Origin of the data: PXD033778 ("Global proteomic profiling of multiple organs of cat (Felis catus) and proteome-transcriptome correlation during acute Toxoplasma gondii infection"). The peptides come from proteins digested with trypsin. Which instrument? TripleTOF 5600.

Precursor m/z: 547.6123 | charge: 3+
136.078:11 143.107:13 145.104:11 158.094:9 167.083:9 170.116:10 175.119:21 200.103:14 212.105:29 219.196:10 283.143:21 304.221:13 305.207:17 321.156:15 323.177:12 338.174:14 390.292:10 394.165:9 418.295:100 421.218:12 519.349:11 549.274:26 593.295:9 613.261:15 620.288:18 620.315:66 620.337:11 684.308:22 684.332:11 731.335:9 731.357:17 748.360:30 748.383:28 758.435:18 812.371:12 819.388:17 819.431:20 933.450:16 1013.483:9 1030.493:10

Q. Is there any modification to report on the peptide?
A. Affirmative: an iTRAQ 8-plex tag on the N-terminus and oxidation on M9.

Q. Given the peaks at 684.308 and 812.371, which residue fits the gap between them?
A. Observed 128.063, residue mass 128.059, matched to glutamine (Q).

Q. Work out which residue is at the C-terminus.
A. The residue is arginine (R).

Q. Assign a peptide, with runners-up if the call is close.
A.
  [iTRAQ8plex]-LEPNAQAQM[Oxidation]YR - secure

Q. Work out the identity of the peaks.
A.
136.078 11 Imm-Y
143.107 13 ?
145.104 11 ?
158.094 9 y1-NH3
167.083 9 ?
170.116 10 ?
175.119 21 y1
200.103 14 ?
212.105 29 ?
219.196 10 ?
283.143 21 ?
304.221 13 ?
305.207 17 ?
321.156 15 y2-NH3
323.177 12 ?
338.174 14 ?
390.292 10 ?
394.165 9 ?
418.295 100 b1
421.218 12 y3-CH4SO
519.349 11 a2
549.274 26 y4-CH4SO
593.295 9 ?
613.261 15 ?
620.288 18 ?
620.315 66 y5-CH4SO
620.337 11 ?
684.308 22 y5
684.332 11 ?
731.335 9 ?
731.357 17 ?
748.360 30 ?
748.383 28 ?
758.435 18 b4
812.371 12 y6
819.388 17 ?
819.431 20 ?
933.450 16 y8-CH4SO
1013.483 9 ?
1030.493 10 ?

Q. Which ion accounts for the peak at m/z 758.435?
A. Ion b4 is the peak at m/z 758.435: the first 4 residues (LEPN), charge 1+.